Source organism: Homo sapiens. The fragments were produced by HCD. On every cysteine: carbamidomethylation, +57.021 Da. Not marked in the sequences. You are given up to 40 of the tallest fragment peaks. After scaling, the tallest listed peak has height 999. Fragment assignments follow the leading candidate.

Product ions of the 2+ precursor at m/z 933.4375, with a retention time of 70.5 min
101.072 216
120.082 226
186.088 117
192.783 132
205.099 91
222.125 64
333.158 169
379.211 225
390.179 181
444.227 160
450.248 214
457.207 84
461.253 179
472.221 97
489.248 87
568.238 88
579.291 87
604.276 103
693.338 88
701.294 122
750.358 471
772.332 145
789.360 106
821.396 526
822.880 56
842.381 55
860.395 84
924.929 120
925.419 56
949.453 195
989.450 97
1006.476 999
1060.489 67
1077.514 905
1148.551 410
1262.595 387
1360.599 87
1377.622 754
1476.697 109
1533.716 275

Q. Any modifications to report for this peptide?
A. No modifications to list.

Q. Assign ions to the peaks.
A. 101.072: imm. Q, 120.082: imm. F, 186.088: GQ internal, 205.099: b2, 333.158: b3, 379.211: y3, 390.179: b4, 450.248: y4, 461.253: a5, 472.221: b5-17, 489.248: b5, 579.291: y5, 604.276: b6, 693.338: y6, 701.294: b7-17, 750.358: y7, 772.332: b8-17, 789.360: b8, 821.396: y8, 822.880: y17-17^2, 842.381: b9-18, 860.395: b9, 924.929: precursor-17^2, 949.453: y9, 989.450: y10-17, 1006.476: y10, 1060.489: y11-17, 1077.514: y11, 1148.551: y12, 1262.595: y13, 1360.599: y14-17, 1377.622: y14, 1476.697: y15, 1533.716: y16

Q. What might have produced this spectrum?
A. FGQGVDNAAGQAGNEAGRF (prob. 99%)

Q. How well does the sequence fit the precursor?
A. The calculated m/z equals 933.4299; accordingly, the error equals +8.1 ppm.